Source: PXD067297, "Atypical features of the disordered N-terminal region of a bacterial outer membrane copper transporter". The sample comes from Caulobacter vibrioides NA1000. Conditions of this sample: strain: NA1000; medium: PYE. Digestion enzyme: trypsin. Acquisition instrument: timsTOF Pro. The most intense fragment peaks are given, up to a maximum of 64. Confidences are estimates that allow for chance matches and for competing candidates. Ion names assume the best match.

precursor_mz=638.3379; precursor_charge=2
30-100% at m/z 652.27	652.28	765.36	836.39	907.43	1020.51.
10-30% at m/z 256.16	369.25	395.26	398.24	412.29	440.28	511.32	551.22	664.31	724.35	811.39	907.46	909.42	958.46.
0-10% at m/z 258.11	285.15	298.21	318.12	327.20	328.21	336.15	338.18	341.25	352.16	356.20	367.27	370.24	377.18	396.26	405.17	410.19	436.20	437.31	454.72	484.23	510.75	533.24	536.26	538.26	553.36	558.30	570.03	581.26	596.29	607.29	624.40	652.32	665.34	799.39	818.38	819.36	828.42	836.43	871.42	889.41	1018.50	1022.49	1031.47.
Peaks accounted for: y3 (436.20), y4 (551.22), y5 (652.27), y6 (765.36), y7 (836.39), y8 (907.43), y9 (1020.51), y9(2+) (510.75), b3 (256.16), b4 (369.25), b5 (440.28), b6 (511.32), b7 (624.40), y2-NH3 (318.12), y7-H2O (818.38), y7-NH3 (819.36), y7-NH3(2+) (410.19), y8-H2O (889.41), y10-H2O(2+) (558.30), a4 (341.25), a5 (412.29)
Likeliest peptide: AALLAALTDTC(cam)R
Conf.: 0.99
PTMs: carbamidomethylation on C11
Explained intensity: 63%
Cleavages seen: 7 of 11
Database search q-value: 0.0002
Organism: Caulobacter vibrioides
Precursor neutral mass: 1274.661 Da
Stretches of unproven order: A1-L3, T10-R12